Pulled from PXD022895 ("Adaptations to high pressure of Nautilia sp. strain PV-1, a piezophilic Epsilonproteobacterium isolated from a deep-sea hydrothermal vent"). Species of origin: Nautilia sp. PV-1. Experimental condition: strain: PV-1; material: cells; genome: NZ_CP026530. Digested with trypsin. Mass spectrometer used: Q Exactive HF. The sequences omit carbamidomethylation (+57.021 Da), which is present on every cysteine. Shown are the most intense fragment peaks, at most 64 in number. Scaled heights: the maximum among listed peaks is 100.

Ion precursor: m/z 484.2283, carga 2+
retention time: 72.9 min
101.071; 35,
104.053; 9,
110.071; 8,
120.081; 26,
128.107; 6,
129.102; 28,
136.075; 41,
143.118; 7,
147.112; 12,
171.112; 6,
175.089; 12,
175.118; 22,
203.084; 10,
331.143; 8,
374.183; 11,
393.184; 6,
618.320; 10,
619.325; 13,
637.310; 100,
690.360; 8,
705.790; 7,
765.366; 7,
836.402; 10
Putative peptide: MAQPFSMR
Confidence: 99%
Could also be: none in contention
Modifications: none | Precursor error: +0.5 ppm | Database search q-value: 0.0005
Explained peaks:
* 175.118 = y1
* 393.184 = y3
* 637.310 = y5
* 765.366 = y6
* 836.402 = y7
* 203.084 = b2
* 331.143 = b3
* 374.183 = y6-H2O++
* 175.089 = a2
* 101.071 = Q immonium
* 104.053 = M immonium
* 120.081 = F immonium